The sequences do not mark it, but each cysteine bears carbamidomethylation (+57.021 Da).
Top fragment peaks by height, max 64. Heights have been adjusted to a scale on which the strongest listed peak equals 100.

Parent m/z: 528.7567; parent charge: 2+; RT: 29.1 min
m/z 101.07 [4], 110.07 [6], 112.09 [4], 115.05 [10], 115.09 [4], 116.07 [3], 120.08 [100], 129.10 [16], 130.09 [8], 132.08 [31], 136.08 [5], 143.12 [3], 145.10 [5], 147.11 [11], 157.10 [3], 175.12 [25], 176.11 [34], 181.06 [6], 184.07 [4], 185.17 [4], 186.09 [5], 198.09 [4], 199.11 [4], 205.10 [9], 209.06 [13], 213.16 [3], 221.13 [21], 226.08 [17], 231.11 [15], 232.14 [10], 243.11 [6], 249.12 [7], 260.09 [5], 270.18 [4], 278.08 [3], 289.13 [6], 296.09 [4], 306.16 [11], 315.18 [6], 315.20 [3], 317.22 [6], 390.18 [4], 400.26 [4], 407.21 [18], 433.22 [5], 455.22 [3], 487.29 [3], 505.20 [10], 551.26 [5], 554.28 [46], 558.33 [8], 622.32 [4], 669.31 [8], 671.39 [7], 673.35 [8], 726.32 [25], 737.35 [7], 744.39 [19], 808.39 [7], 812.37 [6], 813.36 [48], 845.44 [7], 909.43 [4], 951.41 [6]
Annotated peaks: 120.08 imm F, 221.13 a2, 744.39 y8-CH4SO, 129.10 y1-H2O, 231.11 b2-H2O, 147.11 y1, 673.35 y7-CH4SO, 558.33 y6-CH4SO, 130.09 y1-NH3, 737.35 y7, 249.12 b2, 845.44 y9-CH4SO, 808.39 y8, 317.22 y3, 622.32 y6, 909.43 y9, 400.26 y4-CH4SO, 455.22 y9++, 487.29 y5-CH4SO
Peptide call: FTADASM[Oxidation]GIK 99%
Theoretical neutral mass: 1055.4957 Da
Mass error: +2.9 ppm
Explained intensity: 36%
Bonds covered: 6 of 9
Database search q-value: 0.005
Protein: Ig-like domain-containing protein (HMPREF9195_00510, A0AA87TFS6)
Residues: 468-477
Precursor neutral mass: 1055.499 Da
Likely also present: NQSGDFTMR (2+, m/z 528.23): 175.12 y1, 243.11 b2, 306.16 y2, 407.21 y3, 554.28 y4, 726.32 y6, 813.36 y7

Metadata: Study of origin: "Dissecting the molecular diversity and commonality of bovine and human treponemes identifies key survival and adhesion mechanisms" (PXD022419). Recorded for this sample: organism: Treponema sp. T19; material: cell pellet. Protein cleavage by trypsin. Which instrument? Q Exactive.